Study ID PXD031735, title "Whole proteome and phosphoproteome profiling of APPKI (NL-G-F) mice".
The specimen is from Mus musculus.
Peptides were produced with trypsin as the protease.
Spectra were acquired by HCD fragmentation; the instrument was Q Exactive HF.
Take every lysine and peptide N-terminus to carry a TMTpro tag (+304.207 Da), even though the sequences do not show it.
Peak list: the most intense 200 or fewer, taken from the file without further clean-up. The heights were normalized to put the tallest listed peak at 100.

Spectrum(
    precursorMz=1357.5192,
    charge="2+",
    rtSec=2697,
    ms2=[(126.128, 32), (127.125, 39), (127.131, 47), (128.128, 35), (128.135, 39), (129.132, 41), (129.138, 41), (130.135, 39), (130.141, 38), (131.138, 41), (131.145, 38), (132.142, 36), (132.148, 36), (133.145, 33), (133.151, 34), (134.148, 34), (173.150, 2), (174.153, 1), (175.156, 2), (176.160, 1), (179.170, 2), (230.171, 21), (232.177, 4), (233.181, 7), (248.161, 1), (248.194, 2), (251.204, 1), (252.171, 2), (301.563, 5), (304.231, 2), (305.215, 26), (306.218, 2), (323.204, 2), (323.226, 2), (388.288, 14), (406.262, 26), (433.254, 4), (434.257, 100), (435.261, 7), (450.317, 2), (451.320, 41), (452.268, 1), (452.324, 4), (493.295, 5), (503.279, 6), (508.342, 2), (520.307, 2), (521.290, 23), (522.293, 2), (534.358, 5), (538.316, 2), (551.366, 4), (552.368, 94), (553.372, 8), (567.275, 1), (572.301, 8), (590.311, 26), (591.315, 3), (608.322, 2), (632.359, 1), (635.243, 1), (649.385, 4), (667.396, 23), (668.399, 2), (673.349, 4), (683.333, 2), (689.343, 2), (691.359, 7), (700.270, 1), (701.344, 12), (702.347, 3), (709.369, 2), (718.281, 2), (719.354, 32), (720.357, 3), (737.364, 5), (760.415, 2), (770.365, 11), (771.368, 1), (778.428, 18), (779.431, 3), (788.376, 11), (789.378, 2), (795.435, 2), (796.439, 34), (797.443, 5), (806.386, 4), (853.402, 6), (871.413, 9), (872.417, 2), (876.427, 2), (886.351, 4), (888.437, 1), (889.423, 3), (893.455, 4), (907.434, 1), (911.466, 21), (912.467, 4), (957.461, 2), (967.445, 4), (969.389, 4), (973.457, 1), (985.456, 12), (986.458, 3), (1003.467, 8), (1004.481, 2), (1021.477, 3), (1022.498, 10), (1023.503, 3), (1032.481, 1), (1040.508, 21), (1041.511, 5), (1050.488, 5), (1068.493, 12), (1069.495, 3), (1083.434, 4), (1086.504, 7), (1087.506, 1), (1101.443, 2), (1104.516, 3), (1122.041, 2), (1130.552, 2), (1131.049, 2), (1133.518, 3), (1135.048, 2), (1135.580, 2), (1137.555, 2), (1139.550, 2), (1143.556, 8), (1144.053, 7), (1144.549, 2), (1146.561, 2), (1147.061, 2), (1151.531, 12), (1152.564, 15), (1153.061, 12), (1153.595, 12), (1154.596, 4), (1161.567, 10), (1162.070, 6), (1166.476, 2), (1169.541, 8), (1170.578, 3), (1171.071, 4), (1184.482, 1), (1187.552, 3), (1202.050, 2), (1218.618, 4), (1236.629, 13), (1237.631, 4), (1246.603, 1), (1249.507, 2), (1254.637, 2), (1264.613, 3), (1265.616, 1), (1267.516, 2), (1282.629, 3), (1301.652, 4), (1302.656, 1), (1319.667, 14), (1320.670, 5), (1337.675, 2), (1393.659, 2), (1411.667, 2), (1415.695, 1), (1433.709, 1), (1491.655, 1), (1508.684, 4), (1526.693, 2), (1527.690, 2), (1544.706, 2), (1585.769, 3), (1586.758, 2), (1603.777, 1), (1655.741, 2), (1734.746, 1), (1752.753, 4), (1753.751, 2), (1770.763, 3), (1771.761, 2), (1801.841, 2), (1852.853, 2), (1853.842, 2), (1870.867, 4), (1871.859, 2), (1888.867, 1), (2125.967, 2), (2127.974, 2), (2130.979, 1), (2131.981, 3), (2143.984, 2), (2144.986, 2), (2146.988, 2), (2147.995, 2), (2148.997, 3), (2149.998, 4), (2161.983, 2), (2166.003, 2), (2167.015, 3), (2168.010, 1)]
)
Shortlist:
* ESSES[Phospho]T[Phospho]NT[Phospho]T[Phospho]IEDEDTK (0.90)
Formula: C85[13C]14H166N20[15N]4O55P4 | Matched intensity: 71% | Neutral mass: 2713.024 Da | Order not fixed by the main ion series: S5-T9
Peak assignments: 126.128 (reporter), 127.125 (reporter), 127.131 (reporter), 128.128 (reporter), 128.135 (reporter), 129.132 (reporter), 129.138 (reporter), 130.135 (reporter), 130.141 (reporter), 131.138 (reporter), 131.145 (reporter), 132.142 (reporter), 132.148 (reporter), 133.145 (reporter), 133.151 (reporter), 134.148 (reporter), 305.215 (whole tag), 306.218 (whole tag M+1), 406.262 (a1), 434.257 (b1), 435.261 (b1 M+1), 451.320 (y1), 452.324 (y1 M+1), 493.295 (a2), 503.279 (b2-H2O), 521.290 (b2), 522.293 (b2 M+1), 534.358 (y2-H2O), 552.368 (y2), 553.372 (y2 M+1), 590.311 (b3-H2O), 591.315 (b3-H2O M+1), 608.322 (b3), 649.385 (y3-H2O), 667.396 (y3), 668.399 (y3 M+1), 709.369 (a4), 719.354 (b4-H2O), 720.357 (b4-H2O M+1), 737.364 (b4), 778.428 (y4-H2O), 779.431 (y4-H2O M+1), 796.439 (y4), 797.443 (y4 M+1), 806.386 (b5-H3PO4), 886.351 (b5-H2O), 893.455 (y5-H2O), 911.466 (y5), 912.467 (y5 M+1), 1022.498 (y6-H2O), 1023.503 (y6-H2O M+1), 1040.508 (y6), 1041.511 (y6 M+1), 1101.443 (b7-H3PO4), 1135.580 (y7-H2O), 1153.595 (y7), 1154.596 (y7 M+1), 1236.629 (y8-H3PO4), 1237.631 (y8-H3PO4 M+1)